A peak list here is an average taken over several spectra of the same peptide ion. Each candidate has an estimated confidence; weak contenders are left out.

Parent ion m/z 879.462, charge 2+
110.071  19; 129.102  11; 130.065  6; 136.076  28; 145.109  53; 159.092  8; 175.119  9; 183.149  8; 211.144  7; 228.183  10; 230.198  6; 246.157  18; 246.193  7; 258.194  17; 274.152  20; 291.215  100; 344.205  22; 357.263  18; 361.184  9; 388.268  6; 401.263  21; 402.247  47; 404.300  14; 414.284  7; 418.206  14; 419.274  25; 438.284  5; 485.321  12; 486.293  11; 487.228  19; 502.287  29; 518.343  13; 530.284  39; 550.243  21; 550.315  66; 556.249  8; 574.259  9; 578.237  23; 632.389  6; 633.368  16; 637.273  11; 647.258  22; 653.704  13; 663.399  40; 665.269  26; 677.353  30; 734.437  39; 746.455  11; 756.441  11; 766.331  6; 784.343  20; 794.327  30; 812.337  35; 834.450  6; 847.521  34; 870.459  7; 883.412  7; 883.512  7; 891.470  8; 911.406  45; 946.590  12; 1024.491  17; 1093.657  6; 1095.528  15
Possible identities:
1) (itraq4)-ESGC(cam)SFVLALMQK(itraq4) | 0.99
Elemental formula: C71[13C]6H128N18[15N]2O22S2 | Matched intensity: 63% | Cleavages seen: 12 of 12 | Order not shown by the fragments: none
Fragment matches: y1+ (291.215) | y2+ (419.274) | y3+ (550.315) | y4+ (663.399) | y5+ (734.437) | y6+ (847.521) | y7+ (946.590) | y8+ (1093.657) | b1+ (274.152) | b2+ (361.184) | b3+ (418.206) | b4+ (578.237) | b5+ (665.269) | b6+ (812.337) | b7+ (911.406) | b8+ (1024.491) | b9+ (1095.528) | y2-H2O+ (401.263) | y2-NH3+ (402.247) | b5-H2O+ (647.258) | b6-H2O+ (794.327) | a1+ (246.157) | a4+ (550.243) | a5+ (637.273) | a6+ (784.343) | a7+ (883.412) | precursor-H2O++ (870.459) | whole tag (145.109)

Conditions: The specimen is from Plasmodium falciparum. Fragmentation | HCD.